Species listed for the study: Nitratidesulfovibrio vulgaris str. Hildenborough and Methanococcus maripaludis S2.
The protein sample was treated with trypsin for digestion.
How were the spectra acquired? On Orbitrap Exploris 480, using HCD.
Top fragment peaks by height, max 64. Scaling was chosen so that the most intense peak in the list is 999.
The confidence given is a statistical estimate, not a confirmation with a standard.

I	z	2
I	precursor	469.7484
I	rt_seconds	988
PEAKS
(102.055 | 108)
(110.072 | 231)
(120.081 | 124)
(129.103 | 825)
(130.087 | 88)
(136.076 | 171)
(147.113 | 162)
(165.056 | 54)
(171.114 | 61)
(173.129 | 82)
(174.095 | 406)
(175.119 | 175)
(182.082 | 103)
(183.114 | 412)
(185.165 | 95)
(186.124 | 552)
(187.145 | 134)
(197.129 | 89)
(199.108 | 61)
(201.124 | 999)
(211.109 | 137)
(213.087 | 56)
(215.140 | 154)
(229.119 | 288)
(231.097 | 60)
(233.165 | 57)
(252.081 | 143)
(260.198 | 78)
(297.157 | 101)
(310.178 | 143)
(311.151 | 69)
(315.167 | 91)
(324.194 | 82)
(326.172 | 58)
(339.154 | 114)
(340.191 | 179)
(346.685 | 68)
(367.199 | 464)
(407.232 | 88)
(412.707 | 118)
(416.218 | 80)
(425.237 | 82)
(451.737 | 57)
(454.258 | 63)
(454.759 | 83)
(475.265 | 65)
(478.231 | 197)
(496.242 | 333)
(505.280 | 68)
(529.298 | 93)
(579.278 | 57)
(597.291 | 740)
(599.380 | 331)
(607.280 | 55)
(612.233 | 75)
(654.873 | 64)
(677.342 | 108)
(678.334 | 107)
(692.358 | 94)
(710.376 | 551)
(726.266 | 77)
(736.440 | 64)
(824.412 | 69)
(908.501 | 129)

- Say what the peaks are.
  182.082 (y1); 310.178 (y2); 367.199 (y3); 496.242 (y4); 597.291 (y5); 710.376 (y6); 229.119 (b2); 478.231 (y4-H2O); 579.278 (y5-H2O); 692.358 (y6-H2O); 346.685 (y6-H2O++); 211.109 (b2-H2O); 324.194 (b3-H2O); 425.237 (b4-H2O); 102.055 (a1); 201.124 (a2); 186.124 (internal GK); 187.145 (internal LT-CO); 197.129 (internal LT-H2O); 213.087 (internal TE-H2O); 215.140 (internal LT); 231.097 (internal TE); 297.157 (internal EGK-H2O); 315.167 (internal EGK); 416.218 (internal TEGK); 136.076 (immonium Y)

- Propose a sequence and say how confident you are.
  EVLTEGKY (99%)

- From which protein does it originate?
  Uncharacterized protein (DVU_0965, Q72DG4, Nitratidesulfovibrio vulgaris), residues 51 to 58.

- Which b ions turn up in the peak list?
  b2.